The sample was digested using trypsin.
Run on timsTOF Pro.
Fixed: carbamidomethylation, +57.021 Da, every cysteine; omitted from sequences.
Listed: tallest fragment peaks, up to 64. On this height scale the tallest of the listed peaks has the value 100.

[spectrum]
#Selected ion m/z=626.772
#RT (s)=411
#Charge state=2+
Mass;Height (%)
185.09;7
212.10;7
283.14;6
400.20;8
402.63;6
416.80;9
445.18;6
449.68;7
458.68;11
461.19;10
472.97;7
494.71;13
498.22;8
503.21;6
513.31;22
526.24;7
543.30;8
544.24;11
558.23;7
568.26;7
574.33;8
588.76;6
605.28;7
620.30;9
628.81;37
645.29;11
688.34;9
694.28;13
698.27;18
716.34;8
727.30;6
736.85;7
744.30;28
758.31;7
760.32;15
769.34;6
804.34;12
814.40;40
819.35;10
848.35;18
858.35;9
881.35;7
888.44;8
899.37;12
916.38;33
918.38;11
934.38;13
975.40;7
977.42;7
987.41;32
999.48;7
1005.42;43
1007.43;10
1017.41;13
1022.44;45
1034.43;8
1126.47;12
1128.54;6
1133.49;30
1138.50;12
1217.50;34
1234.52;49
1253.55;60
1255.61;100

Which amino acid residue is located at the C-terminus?
T (threonine).

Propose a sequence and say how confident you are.
FASTHTDSSAQT (near certain, 99%)

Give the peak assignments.
- b9-H2O++, 458.68
- b10++, 503.21
- b5-H2O+, 526.24
- b5+, 544.24
- b11-H2O++, 558.23
- b6+, 645.29
- b7+, 760.32
- b9-H2O+, 916.38
- b9+, 934.38
- b10-H2O+, 987.41
- b10+, 1005.42
- y10-NH3+, 1017.41
- y10+, 1034.43
- b11+, 1133.49